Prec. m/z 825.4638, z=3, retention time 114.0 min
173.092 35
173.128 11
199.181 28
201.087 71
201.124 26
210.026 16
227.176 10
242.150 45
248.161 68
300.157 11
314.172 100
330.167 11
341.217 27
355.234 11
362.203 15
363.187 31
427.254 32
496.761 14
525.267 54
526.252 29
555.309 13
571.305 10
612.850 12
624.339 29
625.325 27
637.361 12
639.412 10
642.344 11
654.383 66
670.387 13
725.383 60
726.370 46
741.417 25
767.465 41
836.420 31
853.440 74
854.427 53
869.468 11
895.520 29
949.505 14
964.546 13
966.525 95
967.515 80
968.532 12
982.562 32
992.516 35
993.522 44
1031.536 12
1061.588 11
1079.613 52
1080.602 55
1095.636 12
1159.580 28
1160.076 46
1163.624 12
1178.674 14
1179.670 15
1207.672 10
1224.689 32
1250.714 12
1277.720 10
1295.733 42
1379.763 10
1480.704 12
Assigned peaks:
| m/z | ion |
|---|---|
| 248.161 | y2+ |
| 362.203 | y3+ |
| 525.267 | y4+ |
| 624.339 | y5+ |
| 725.383 | y6+ |
| 854.427 | y7+ |
| 967.515 | y8+ |
| 1080.602 | y9+ |
| 1179.670 | y10+ |
| 1250.714 | y11+ |
| 1379.763 | y12+ |
| 201.087 | b2+ |
| 314.172 | b3+ |
| 427.254 | b4+ |
| 555.309 | b5+ |
| 654.383 | b6+ |
| 767.465 | b7+ |
| 895.520 | b8+ |
| 982.562 | b9+ |
| 1095.636 | b10+ |
| 1224.689 | b11+ |
| 1295.733 | b12+ |
| 836.420 | y7-H2O+ |
| 949.505 | y8-H2O+ |
| 637.361 | b6-NH3+ |
| 964.546 | b9-H2O+ |
| 1207.672 | b11-NH3+ |
| 1277.720 | b12-H2O+ |
| 173.092 | a2+ |
| 173.128 | int SL-CO |
| 199.181 | int LL-CO |
| 201.124 | int SL |
| 227.176 | int LL |
| 242.150 | int LQ |
| 300.157 | int EAV |
| 330.167 | int SLE |
| 341.217 | int LQV |
| 355.234 | int LLQ |
Peptide: AELLQVLQSLEAVLIQ(+0.98)TVYNTK
Chance of being right: 0.55
Other possibilities: AELLQVLQSLEAVLIQTVYNTK picked at isotope +1, probability 0.30; AELLQVLQSLEAVLIQTVYN(+0.98)TK, probability 0.15
Source protein: Basement membrane-specific heparan sulfate proteoglycan core protein (HSPG2, P98160) | Position in protein: 680-701

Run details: Sample: Homo sapiens. The sample: material: lung tissue; clinical group: adjacent non-malignant lung tissue; method: nanoLC-MS/MS, Q Exactive Plus, data-dependent, label-free. Proteins were subjected to digestion with trypsin. Fragmentation method: HCD.